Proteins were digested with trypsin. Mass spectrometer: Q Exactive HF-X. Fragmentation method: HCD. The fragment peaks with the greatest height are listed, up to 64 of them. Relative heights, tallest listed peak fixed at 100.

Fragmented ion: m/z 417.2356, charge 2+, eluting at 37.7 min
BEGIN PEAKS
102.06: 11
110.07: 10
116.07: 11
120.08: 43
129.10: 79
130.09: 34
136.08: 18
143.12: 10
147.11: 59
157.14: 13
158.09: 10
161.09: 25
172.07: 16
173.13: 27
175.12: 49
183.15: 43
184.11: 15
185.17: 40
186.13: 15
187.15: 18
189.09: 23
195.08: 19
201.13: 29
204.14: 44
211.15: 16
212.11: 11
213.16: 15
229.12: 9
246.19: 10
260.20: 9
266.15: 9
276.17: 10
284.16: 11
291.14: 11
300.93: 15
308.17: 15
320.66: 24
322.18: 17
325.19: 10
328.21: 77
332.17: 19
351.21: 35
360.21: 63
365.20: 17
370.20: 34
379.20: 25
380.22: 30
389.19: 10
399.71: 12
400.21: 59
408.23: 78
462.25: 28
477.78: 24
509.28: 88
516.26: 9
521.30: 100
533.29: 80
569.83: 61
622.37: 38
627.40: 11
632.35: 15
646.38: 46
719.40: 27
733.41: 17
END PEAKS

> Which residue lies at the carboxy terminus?
K, that is, lysine.

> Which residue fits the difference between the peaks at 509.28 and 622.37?
Delta = 113.09; match: leucine or isoleucine (L/I) (residue mass 113.08).

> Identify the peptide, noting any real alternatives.
NPLNTFK
Posterior probability: 90%
Alternatives: none in contention

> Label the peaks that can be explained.
Imm-F = 120.08, y1-H2O = 129.10, y1-NH3 = 130.09, y1 = 147.11, a2 = 184.11, b2-NH3 = 195.08, b2 = 212.11, b3-NH3 = 308.17, b3 = 325.19, y6-H2O 2+ = 351.21, y6 2+ = 360.21, p-H2O 2+ = 408.23, y4 = 509.28, y5 = 622.37

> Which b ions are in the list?
b2 and b3.